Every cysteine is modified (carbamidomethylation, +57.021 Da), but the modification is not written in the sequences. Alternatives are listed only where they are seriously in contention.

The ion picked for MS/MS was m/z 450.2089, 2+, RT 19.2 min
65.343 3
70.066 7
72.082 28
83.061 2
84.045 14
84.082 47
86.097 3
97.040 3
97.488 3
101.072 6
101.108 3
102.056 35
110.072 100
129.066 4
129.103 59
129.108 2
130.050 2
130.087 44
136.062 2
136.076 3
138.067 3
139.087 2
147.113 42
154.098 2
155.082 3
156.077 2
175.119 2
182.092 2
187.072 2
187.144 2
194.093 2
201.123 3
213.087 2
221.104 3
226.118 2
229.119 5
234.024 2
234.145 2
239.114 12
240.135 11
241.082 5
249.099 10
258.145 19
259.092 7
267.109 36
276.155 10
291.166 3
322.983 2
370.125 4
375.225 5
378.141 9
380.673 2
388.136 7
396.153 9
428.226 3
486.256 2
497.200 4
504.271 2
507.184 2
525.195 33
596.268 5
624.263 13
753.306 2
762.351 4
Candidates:
* HEEEVEK (secure)
Formula: C37H58N10O16; Calculated monoisotopic mass: 898.4032 Da; Error: +0.0 ppm; Bonds covered: 6 of 6; Neutral mass: 898.403 Da
Assignments: 147.113 y1+, 276.155 y2+, 375.225 y3+, 504.271 y4+, 762.351 y6+, 267.109 b2+, 396.153 b3+, 525.195 b4+, 624.263 b5+, 753.306 b6+, 129.103 y1-H2O+, 130.087 y1-NH3+, 258.145 y2-H2O+, 486.256 y4-H2O+, 249.099 b2-H2O+, 378.141 b3-H2O+, 507.184 b4-H2O+, 239.114 a2+, 497.200 a4+, 596.268 a5+, 201.123 internal EV-CO, 229.119 internal EV, 241.082 internal EE-H2O, 259.092 internal EE, 370.125 internal EEE-H2O, 388.136 internal EEE, 72.082 immonium V, 84.045 immonium E-H2O, 84.082 immonium K-NH3, 101.108 immonium K, 102.056 immonium E, 110.072 immonium H

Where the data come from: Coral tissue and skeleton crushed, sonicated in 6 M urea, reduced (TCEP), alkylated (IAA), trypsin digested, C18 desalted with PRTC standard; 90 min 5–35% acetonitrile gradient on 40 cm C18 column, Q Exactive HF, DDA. Conditions of this sample: organism: Montipora capitata; material: coral tissue and skeletal matrix. Cleavage enzyme: trypsin. Tandem mass spectra were obtained by HCD.